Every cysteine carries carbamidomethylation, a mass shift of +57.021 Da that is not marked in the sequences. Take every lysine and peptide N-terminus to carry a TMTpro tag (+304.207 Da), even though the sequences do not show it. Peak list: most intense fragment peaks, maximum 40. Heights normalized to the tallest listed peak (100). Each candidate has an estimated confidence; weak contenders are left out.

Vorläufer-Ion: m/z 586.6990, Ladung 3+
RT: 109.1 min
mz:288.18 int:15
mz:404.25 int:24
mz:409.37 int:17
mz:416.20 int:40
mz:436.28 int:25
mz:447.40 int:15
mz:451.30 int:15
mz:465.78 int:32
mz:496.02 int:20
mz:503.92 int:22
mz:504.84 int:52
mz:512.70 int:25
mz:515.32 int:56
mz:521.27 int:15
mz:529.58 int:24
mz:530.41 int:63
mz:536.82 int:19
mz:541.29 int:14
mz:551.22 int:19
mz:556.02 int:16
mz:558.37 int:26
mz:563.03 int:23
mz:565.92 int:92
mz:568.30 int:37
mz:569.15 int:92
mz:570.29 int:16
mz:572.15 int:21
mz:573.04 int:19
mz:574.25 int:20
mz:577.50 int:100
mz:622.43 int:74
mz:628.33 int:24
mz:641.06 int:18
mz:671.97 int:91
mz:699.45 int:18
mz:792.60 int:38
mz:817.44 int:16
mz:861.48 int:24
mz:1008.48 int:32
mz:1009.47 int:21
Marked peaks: y_2 +LR = 288.18 | y_3 +Q = 416.20 | y_4 +V = 515.32 | y_5 +L = 628.33 | y_6 +A = 699.45 | b_5 = 817.44 | b_6++ +L = 465.78 | b_7++ +E = 530.41 | b_8++ +A = 565.92 | b_9++ +L = 622.43 | b_10++ +V = 671.97 | b_12++ +QL = 792.60 | b_7-H2O++ = 521.27
Match: NLTLALEALVQLR
How sure: 90%
Modifications: only the fixed ones
Elemental formula: C73[13C]7H141N19[15N]2O22
Calculated monoisotopic mass: 1757.0736 Da
Intensity explained: 43%
Cleavages seen: 8 of 12
Source protein: Alpha-1,3/1,6-mannosyltransferase ALG2 (ALG2, Q9H553)
Taxon: Homo sapiens
Order not fixed by the main ion series: N1-A5

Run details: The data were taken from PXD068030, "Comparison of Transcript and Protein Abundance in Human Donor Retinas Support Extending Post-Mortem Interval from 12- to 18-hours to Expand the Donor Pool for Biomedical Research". Taxonomy: Homo sapiens. The sample: material: retina (macular punch inferior to fovea); mixed in multiplex: post-mortem interval 12 h and 18 h, 7 donors; fraction: high pH fraction 35% acetonitrile. The proteins were cleaved with trypsin. Spectra were acquired by CID fragmentation; the instrument was Orbitrap Eclipse. Low-resolution MS/MS; allow 0.5 m/z on fragment masses.